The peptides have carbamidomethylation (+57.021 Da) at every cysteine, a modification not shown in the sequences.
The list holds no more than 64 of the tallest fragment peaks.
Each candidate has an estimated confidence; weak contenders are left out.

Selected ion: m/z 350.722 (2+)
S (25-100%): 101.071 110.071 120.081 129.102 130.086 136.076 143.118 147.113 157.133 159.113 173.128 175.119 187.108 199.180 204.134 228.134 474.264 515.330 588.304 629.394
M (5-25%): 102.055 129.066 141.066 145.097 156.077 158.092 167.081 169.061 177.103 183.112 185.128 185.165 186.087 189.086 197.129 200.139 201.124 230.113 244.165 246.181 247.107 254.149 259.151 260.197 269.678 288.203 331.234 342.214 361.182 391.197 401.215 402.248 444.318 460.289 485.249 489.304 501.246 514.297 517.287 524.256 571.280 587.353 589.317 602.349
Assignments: 147.113 y1+, 260.197 y2+, 331.234 y3+, 444.318 y4+, 629.394 y6+, 129.066 b2+, 129.102 y1-H2O+, 130.086 y1-NH3+, 101.071 a2+
Peptide: AGQLALK (0.99)
PTMs: none
Calculated monoisotopic mass: 699.4279 Da
Matched intensity: 20%
Bond coverage: 6 of 6
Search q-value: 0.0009
Neutral mass: 699.429 Da

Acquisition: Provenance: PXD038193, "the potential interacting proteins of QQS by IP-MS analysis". The sample originates from Arabidopsis thaliana. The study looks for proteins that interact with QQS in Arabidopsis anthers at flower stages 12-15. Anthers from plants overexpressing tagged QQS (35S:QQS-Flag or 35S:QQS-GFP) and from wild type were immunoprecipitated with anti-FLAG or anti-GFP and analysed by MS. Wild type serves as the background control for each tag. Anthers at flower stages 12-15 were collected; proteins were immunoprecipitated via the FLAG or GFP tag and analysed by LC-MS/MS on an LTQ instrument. Conditions of this sample: material: anthers; time: flower stage 12-15; genotype: wild type; extract: anti-FLAG immunoprecipitation. The proteins had been digested by trypsin. Run on LTQ, fragmented with HCD.